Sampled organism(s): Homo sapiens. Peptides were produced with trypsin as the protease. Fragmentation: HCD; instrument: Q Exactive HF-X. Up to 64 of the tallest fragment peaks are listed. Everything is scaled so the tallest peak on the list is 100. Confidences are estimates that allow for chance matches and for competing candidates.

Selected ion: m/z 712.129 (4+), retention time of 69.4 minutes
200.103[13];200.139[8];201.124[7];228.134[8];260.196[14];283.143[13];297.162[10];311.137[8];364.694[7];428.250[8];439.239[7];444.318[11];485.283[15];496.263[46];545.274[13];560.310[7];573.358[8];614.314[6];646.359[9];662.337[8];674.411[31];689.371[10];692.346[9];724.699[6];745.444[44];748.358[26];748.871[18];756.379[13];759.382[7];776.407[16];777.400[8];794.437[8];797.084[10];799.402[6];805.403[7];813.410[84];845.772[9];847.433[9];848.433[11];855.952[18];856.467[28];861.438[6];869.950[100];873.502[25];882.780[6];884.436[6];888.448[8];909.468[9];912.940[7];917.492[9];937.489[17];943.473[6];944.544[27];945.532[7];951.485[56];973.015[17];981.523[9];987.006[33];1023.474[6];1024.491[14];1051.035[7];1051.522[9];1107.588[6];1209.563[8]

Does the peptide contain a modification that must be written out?
No modification to report.

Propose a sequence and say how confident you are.
RGGPAGPYQQSQRLELYAQATEALLK (99%)

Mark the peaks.
b16++ 869.950, b15++ 813.410, b17++ 951.485, b6 496.263, y7 745.444, b18++ 987.006, y6 674.411, y8-NH3 856.467, y9 944.544, y8 873.502, y17-NH3++ 973.015, internal SQRL 485.283, y2 260.196, b8 756.379, internal AQ 200.103, y4 444.318, b7++ 297.162, y16++ 917.492, y17++ 981.523, b13++ 692.346, y5 573.358, b12-H2O 1209.563, y8-H2O++ 428.250, b5 439.239, b19++ 1051.035, b9 884.436, b16-NH3++ 861.438, b20+++ 724.699, y10 1107.588

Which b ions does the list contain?
b5, b6, b7, b8, b9, b13, b15, b16, b17, b18, b19 and b20.

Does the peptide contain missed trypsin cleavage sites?
Yes, 2: after R1 and R13.